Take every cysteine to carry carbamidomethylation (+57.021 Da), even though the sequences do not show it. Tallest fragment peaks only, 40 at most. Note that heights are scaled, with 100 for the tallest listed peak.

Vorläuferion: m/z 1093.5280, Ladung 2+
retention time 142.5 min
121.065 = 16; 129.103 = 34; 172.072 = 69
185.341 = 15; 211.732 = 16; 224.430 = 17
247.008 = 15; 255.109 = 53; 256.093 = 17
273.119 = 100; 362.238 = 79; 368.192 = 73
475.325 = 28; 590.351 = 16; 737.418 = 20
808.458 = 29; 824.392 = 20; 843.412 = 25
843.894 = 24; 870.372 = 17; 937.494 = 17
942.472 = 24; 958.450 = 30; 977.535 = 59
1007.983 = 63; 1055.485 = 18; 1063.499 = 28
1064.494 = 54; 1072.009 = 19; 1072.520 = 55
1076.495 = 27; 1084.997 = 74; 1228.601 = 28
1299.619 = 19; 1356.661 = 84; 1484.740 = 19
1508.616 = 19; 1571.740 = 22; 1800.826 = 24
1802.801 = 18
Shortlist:
- (+43.01)-QTIDNSQGAYQEAFDISKK [confident]
Theoretical neutral mass: 2185.0287 Da; Error: +5.8 ppm; Explained intensity: 64%; Cleavages seen: 14 of 18; Stretches of unproven order: G8-A9, Y10-Q11, S17-K19
Ion assignments:
121.065 = 16 none; 129.103 = 34 y1-18; 172.072 = 69 b1
185.341 = 15 none; 211.732 = 16 none; 224.430 = 17 none
247.008 = 15 none; 255.109 = 53 b2-18; 256.093 = 17 b2-17
273.119 = 100 b2; 362.238 = 79 y3; 368.192 = 73 b3-18
475.325 = 28 y4; 590.351 = 16 y5; 737.418 = 20 y6
808.458 = 29 y7; 824.392 = 20 none; 843.412 = 25 y15^2+
843.894 = 24 none; 870.372 = 17 b8-17; 937.494 = 17 y8
942.472 = 24 none; 958.450 = 30 none; 977.535 = 59 none
1007.983 = 63 y18^2+; 1055.485 = 18 none; 1063.499 = 28 none
1064.494 = 54 none; 1072.009 = 19 none; 1072.520 = 55 none
1076.495 = 27 none; 1084.997 = 74 p-17^2+; 1228.601 = 28 y10
1299.619 = 19 none; 1356.661 = 84 y12; 1484.740 = 19 y13
1508.616 = 19 none; 1571.740 = 22 y14; 1800.826 = 24 y16
1802.801 = 18 none

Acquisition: The biological source of the sample is Homo sapiens. Cleaved with trypsin. Fragmentation used: HCD.